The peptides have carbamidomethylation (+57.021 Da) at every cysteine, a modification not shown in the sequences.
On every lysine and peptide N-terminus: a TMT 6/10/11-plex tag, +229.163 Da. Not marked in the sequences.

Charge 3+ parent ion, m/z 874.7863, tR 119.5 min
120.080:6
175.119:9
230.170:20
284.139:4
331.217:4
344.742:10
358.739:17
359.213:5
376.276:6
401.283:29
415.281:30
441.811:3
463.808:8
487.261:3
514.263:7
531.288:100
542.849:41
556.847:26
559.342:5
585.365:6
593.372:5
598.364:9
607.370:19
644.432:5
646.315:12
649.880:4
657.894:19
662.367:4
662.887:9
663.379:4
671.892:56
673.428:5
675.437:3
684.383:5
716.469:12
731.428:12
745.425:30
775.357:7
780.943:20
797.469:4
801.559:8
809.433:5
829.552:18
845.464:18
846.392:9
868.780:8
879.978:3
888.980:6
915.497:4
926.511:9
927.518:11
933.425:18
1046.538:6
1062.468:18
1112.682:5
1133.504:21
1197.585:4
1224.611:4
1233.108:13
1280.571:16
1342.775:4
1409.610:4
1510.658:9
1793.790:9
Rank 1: EKLPWTEFAESAEDGPTTR
Estimated confidence: 99%
Molecular formula: C111[13C]8H182N26[15N]2O38; Precursor mass error: -0.3 ppm; Matched intensity: 74%; Bonds covered: 15 of 18; Protein: CN hydrolase domain-containing protein (UPB1, A0ABI8A9B9); Residues: 131-149; Measured neutral mass: 2621.337 Da; Order not fixed by the main ion series: G15-T18
Marked peaks:
y1 +R: 175.119
y5: 531.288
y6 +D: 646.315
y7 +E: 775.357
y8 +A: 846.392
y9 +S: 933.425
y10 +E: 1062.468
y11 +A: 1133.504
y12 +F: 1280.571
y13 +E: 1409.610
y14 +T: 1510.658
y16 +PW: 1793.790
b1 +E: 359.213
b2 +K: 716.469
b2++: 358.739
b3 +L: 829.552
b3++: 415.281
b4++ +P: 463.808
b5 +W: 1112.682
b5++: 556.847
b6++ +T: 607.370
b7 +E: 1342.775
b7++: 671.892
b8++ +F: 745.425
b9++ +A: 780.943
b10++ +E: 845.464
b11++ +S: 888.980
b14++ +AED: 1046.538
b18++: 1224.611
y5-NH3: 514.263
b6-H2O++: 598.364
b7-H2O++: 662.887
b7-NH3++: 663.379
b11-H2O++: 879.978
b12-H2O++: 915.497
a1: 331.217
a3: 801.559
precursor-H2O+++: 868.780
PW internal: 284.139
imm(F): 120.080
intact tag: 230.170

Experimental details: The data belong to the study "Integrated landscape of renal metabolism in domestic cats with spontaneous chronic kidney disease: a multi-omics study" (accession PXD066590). Source species: Felis catus. Proteolysis was carried out with trypsin. The peptides were measured on Orbitrap Fusion Lumos.